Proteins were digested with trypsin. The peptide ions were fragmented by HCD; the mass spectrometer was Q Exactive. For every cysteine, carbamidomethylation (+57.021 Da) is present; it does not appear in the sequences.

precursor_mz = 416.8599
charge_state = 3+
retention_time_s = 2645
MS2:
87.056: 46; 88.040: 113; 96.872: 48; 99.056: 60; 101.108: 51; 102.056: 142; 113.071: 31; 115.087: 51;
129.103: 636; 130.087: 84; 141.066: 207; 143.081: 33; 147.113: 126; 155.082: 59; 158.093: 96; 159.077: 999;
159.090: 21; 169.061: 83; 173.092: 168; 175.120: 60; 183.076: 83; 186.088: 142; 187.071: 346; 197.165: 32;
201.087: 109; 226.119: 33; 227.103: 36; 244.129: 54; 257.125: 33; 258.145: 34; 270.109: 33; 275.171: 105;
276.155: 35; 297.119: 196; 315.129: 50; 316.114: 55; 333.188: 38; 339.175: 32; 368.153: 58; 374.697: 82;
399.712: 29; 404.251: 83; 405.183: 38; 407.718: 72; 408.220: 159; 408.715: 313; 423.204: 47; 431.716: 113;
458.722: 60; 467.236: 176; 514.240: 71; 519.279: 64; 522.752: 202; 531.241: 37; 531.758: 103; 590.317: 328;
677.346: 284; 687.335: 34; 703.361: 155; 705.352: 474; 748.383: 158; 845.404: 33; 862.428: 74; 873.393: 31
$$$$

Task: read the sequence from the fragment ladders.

The 3+ precursor at m/z 416.8599 corresponds to a neutral mass of 1247.558 Da.

The y ladder begins at 19.018 (water plus a proton) and is read from the C-terminus:
y1 147.113: +128.095 = K
y2 276.155: +129.042 = E
y3 404.251: +128.096 = K
y4 519.279: +115.028 = D
y5 590.317: +71.038 = A
y6 677.346: +87.029 = S
y7 748.383: +71.037 = A
y8 862.428: +114.045 = N
Mass difference, last y ion to MH+: 386.14 = an open gap

The b ions, taken from the N-terminus, build up from a proton (1.007):
b? 187.071: +186.064 = perhaps W, or A + D, or E + G (order unknown)
b? 316.114: +129.043 = E

Between the cleavages of b 316.114 and y 862.428, by the precursor mass: 71.03 = A

Reading, N- to C-terminus: [gap 186.064]EANASADKEK (unresolved stretches are given as masses).

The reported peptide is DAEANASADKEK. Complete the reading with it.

Gap 186.064 -> DA (186.064)
Calculated mass 1247.563 Da; observed 1247.558 Da.

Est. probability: 90%
Peak identities:
159.08,a2
129.10,y1-H2O
187.07,b2
590.32,y5
677.35,y6
522.75,y10-H2O++
297.12,internal EAN-H2O
467.24,y9++
173.09,internal AE-CO
748.38,y7
102.06,imm. E
186.09,internal AN
147.11,y1
431.72,y8++
88.04,a1
201.09,internal AE
531.76,y10++
158.09,internal AN-CO
130.09,y1-NH3
183.08,internal AE-H2O
169.06,b2-H2O
404.25,y3
374.70,y7++
862.43,y8
519.28,y4
458.72,y9-NH3++
316.11,b3
244.13,internal DK
101.11,imm. K
315.13,internal EAN
423.20,y8-NH3++
87.06,imm. N
276.16,y2
258.15,y2-H2O
845.40,y8-NH3
257.13,internal ANA
339.18,y6++